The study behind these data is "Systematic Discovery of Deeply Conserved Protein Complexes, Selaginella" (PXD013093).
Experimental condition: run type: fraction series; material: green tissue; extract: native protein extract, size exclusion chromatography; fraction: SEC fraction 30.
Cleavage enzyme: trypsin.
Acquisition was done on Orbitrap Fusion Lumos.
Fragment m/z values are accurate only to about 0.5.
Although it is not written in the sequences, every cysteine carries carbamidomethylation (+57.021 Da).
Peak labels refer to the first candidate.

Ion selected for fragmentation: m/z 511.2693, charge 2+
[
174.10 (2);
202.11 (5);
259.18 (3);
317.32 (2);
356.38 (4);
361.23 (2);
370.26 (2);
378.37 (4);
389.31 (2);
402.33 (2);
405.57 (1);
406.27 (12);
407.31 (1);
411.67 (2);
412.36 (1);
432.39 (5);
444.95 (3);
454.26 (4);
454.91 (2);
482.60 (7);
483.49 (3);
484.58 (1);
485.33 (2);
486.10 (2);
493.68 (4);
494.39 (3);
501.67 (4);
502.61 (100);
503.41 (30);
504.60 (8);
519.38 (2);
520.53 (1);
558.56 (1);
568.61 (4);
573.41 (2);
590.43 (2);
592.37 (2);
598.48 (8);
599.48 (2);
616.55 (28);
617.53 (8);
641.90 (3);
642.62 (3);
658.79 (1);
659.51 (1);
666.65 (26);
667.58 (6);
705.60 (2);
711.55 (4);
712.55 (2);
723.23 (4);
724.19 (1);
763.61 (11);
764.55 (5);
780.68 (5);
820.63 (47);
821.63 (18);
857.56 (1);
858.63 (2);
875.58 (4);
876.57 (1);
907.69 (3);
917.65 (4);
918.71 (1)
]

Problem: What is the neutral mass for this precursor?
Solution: Result 1020.524 Da; calc: (m/z − 1.00728) × 2.

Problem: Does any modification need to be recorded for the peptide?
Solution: Modifications to report: none.

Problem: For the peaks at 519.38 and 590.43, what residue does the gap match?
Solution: The separation is 71.05, consistent with alanine (A) at residue mass 71.04.

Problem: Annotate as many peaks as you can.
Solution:
b2 202.11
b3 259.18
y3 317.32
a4 378.37
b4-NH3 389.31
b4 406.27
b4 M+1 407.31
y4 432.39
y5-H2O 485.33
precursor-H2O²⁺ 502.61
y5 503.41
y5 M+1 504.60
b5 519.38
b6 590.43
y6-H2O 598.48
y6 616.55
y6 M+1 617.53
b7 705.60
y7 763.61
y7 M+1 764.55
y8 820.63
y8 M+1 821.63
b9-NH3 858.63
b9 875.58
b9 M+1 876.57
y9 907.69

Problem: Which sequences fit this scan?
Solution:
#1 NSGFLADGLK, 99%